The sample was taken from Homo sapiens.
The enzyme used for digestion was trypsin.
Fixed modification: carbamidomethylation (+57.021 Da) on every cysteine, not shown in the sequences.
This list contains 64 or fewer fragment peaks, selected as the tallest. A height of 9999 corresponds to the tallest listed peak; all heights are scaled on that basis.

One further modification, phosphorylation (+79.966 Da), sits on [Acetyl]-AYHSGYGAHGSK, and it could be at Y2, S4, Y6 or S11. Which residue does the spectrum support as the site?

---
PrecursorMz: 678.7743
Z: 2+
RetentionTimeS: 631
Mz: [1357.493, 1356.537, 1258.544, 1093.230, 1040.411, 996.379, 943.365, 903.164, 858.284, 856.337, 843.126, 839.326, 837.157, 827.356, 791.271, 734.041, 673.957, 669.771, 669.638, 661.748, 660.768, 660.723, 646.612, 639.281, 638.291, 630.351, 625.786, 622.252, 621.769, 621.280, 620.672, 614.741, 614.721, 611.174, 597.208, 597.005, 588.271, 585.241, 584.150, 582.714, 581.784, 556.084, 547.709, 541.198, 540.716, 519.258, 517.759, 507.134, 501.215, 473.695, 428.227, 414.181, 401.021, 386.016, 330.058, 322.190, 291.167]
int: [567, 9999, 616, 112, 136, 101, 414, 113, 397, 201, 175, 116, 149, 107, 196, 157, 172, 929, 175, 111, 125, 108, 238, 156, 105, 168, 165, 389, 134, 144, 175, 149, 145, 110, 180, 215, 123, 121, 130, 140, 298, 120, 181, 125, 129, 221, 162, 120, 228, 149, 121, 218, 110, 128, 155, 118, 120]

The peptide is [Acetyl]-AYHSGY[Phospho]GAHGSK; the site is Y6. It is Y6, and not S4, that fits b4 at 501.215 and y8 at 856.337. It is Y6, and not Y2, that fits b3 at 414.181, b4 at 501.215 and y9 at 943.365. Y6, not S11, is consistent with y3 at 291.167, y4 at 428.227 and b7 at 858.284.

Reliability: confident
Ions assigned: 291.167 is y3, 414.181 is b3, 428.227 is y4, 501.215 is b4, 540.716 is y10^2, 622.252 is y11^2, 669.771 is p-18^2, 856.337 is y8, 858.284 is b7, 943.365 is y9, 1356.537 is p